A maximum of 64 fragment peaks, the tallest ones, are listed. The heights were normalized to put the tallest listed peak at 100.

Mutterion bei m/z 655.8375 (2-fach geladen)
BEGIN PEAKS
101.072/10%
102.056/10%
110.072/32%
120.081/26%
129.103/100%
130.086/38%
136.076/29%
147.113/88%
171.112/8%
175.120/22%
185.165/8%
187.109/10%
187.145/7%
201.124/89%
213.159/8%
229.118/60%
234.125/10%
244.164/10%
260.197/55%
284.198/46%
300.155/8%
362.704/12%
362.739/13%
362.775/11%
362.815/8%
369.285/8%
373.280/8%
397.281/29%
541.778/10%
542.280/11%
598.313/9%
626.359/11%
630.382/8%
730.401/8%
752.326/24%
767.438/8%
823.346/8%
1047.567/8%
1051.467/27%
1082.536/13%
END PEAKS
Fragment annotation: 102.06 is imm(E) | 110.07 is imm(H) | 129.10 is y1-H2O | 130.09 is y1-NH3 | 147.11 is y1 | 171.11 is int(GI) | 201.12 is a2 | 229.12 is b2 | 260.20 is y2 | 300.16 is b3 | 541.78 is y10++ | 542.28 is y10++ M+1 | 598.31 is y11++ | 630.38 is y6 | 752.33 is b7 | 767.44 is y7 | 1051.47 is b10 | 1082.54 is y10
Candidates, best first: {"DLAEDHAGIEIK": "confident"}
PTMs: none; Monoisotopic mass: 1309.6514 Da; Mass error: +6.9 ppm; Explained intensity: 66%; From protein: Elongation factor 2 (efbA, P15112); Precursor neutral mass: 1309.660 Da; Order not fixed by the main ion series: E4-D5, G8-E10

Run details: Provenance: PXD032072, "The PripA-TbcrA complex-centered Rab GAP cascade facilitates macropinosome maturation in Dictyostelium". Sampled organism(s): Dictyostelium discoideum. Protein digestion was performed with trypsin. MS instrument: Q Exactive | fragmentation: HCD.